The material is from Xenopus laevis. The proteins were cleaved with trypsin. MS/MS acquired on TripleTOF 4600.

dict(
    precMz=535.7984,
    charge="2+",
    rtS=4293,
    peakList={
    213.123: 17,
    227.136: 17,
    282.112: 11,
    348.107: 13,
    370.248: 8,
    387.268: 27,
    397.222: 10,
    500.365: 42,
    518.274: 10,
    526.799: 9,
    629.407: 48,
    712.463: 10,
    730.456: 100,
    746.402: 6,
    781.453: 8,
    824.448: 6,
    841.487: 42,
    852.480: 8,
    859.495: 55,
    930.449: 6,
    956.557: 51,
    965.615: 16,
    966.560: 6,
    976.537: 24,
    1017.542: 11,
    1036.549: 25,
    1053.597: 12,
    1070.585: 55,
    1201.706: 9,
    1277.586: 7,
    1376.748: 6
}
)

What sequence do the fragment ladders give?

The neutral mass is 1069.582 Da for the 2+ precursor at m/z 535.7984.

y series, reading in from the C-terminus, initial value water plus a proton (19.018):
y ion 387.268: +368.250 = a gap, left open
y ion 500.365: +113.097 = L/I
y ion 629.407: +129.042 = E
y ion 730.456: +101.049 = T
y ion 859.495: +129.039 = E
y ion 956.557: +97.062 = P
From the last y ion to the intact peptide (MH+): 114.03 = N

That gives NPETEL[368.250]; these steps do not settle the rest. Leu and Ile weigh the same, so both are written L.

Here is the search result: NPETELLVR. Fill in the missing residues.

LVR weighs 368.254, for the gap of 368.250.
Its calculated mass is 1069.577 Da, and the precursor gives 1069.582.

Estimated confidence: secure, 99%
Peak annotations: 370.248: y3-NH3, 387.268: y3, 500.365: y4, 526.799: p-H2O++, 629.407: y5, 730.456: y6, 841.487: y7-H2O, 859.495: y7, 956.557: y8